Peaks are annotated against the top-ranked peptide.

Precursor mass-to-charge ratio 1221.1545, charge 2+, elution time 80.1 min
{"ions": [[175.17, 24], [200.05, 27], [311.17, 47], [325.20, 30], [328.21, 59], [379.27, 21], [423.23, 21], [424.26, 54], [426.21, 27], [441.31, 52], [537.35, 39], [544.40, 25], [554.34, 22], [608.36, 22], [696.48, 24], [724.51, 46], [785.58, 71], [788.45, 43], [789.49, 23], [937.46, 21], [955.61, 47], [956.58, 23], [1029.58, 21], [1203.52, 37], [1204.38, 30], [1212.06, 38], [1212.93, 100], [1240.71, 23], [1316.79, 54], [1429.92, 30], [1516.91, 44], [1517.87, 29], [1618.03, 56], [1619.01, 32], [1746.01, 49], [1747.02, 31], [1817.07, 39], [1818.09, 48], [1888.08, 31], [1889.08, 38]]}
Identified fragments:
785.58: y7
328.21: b3
1618.03: y15
424.26: b4-NH3
1316.79: y12
441.31: b4
1746.01: y16
1818.09: y17 M+1
311.17: b3-NH3
1516.91: y14
537.35: b5-NH3
1817.07: y17
1889.08: y18 M+1
1212.06: prec-H2O^2
1619.01: y15 M+1
1747.02: y16 M+1
1888.08: y18
1429.92: y13
1517.87: y14 M+1
200.05: b2 or y3-H2O^2
544.40: y5
696.48: b7
175.17: y1
554.34: b5
608.36: b6-NH3
1029.58: y9
423.23: b4-H2O
First choice: QAQLLAAQTSLSEAEDQLGALKR (prob. 99%)
Mods: none
Share of listed intensity explained: 69%
Cleavages seen: 13 of 22
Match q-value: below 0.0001
Protein: Uncharacterized protein (TGME49_263200, S8GMF3)
Taxon: Toxoplasma gondii
Stretches of unproven order: Q1-Q3, S12-A14, E15-D16, Q17-L18, G19-K22

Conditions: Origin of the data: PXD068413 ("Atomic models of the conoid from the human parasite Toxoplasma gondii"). The biological material was derived from Toxoplasma gondii. Digestion of the proteins employed trypsin. Recorded on Orbitrap Eclipse. Fragments were measured at unit resolution, so match them within 0.5 m/z.